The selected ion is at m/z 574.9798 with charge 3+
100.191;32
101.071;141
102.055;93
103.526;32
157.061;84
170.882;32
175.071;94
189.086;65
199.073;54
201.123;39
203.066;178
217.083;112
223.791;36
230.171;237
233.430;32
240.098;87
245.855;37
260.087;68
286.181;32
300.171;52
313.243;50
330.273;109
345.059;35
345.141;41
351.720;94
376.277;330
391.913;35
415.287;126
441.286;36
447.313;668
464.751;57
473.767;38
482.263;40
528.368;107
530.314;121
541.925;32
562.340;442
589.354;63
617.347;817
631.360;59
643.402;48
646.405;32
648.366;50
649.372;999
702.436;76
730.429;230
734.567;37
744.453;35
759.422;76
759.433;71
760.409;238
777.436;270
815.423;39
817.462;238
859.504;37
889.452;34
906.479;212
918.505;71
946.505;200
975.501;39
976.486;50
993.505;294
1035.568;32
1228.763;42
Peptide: SDGK(tmt)ISEQSDAK(tmt) [0.99]
Modifications: a TMT 6/10/11-plex tag on K4 and a TMT 6/10/11-plex tag on K12
Molecular formula: C66[13C]8H125N17[15N]2O27
Monoisotopic mass: 1721.9201 Da
Precursor error: -1.5 ppm
Intensity explained: 85%
Cleavages seen: 10 of 11
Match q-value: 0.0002
Protein match: ATP synthase F(1) complex subunit alpha, mitochondrial (Atp5f1a, Q03265)
Species: Mus musculus
Precursor neutral mass: 1721.918 Da
Fragment assignments: y4 at 649.37; b4 at 617.35; y2 at 447.31; y3 at 562.34; y1 at 376.28; y7 at 993.51; y5 at 777.44; b6 at 817.46; y5-NH3 at 760.41; tag ion at 230.17; b5 at 730.43; y6 at 906.48; b7 at 946.51; b2 at 203.07; imm. Q at 101.07; int GK(tmt) at 415.29; int DGK(tmt) at 530.31; int SE at 217.08; int GK(tmt)I at 528.37; a2 at 175.07; imm. E at 102.06; a5 at 702.44; y5-H2O at 759.42; a7 at 918.51; b3 at 260.09; int SE-CO at 189.09; a4 at 589.35; y4-H2O at 631.36; b7-H2O^2 at 464.75; int SE-H2O at 199.07; b4-H2O^2 at 300.17; y7-NH3 at 976.49; int DGK(tmt)I at 643.40; int SEQ at 345.14; int IS at 201.12; y7-H2O at 975.50; y6-NH3 at 889.45

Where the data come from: Biological source: Mus musculus. Sample conditions: material: brain myelin; mixed conditions: wild type and FA2H knockout at 6, 13 and 17 months. Peptides were produced with trypsin as the protease. Mass spectrometer: LTQ Orbitrap Velos. Multiply charged fragments may be listed at their singly charged m/z, since the data were charge-deconvoluted.